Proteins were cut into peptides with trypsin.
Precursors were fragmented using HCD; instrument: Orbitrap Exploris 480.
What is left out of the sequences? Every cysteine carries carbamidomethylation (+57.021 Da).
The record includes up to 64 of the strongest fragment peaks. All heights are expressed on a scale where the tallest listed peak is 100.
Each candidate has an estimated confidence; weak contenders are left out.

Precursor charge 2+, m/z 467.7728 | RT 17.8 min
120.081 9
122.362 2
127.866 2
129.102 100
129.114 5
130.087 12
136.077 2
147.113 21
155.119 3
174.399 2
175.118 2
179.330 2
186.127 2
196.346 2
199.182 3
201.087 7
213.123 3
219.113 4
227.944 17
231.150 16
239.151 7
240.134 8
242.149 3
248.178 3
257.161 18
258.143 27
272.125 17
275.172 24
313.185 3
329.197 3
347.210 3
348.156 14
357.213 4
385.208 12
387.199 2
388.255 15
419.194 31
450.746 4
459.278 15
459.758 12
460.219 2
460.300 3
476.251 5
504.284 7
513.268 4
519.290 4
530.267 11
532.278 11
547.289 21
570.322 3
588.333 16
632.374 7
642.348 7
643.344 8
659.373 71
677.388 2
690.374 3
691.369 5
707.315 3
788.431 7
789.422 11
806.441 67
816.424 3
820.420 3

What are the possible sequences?
KFAEAIQK
Confidence in the match: firm, 99%

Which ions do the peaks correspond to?
- 120.081: immonium F
- 129.102: y1-H2O
- 130.087: y1-NH3
- 147.113: y1
- 201.087: internal AE
- 219.113: internal FA
- 242.149: internal IQ
- 248.178: a2
- 257.161: y2-H2O
- 258.143: y2-NH3
- 272.125: internal AEA
- 275.172: y2
- 313.185: internal AIQ
- 329.197: b3-H2O
- 347.210: b3
- 348.156: internal FAE
- 385.208: internal AEAI
- 388.255: y3
- 419.194: internal FAEA
- 476.251: b4
- 519.290: a5
- 530.267: b5-NH3
- 547.289: b5
- 570.322: y5-H2O
- 588.333: y5
- 642.348: y6-NH3
- 643.344: b6-NH3
- 659.373: y6
- 788.431: b7
- 789.422: y7-NH3
- 806.441: y7

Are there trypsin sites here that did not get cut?
Number missed: 1, directly after K1.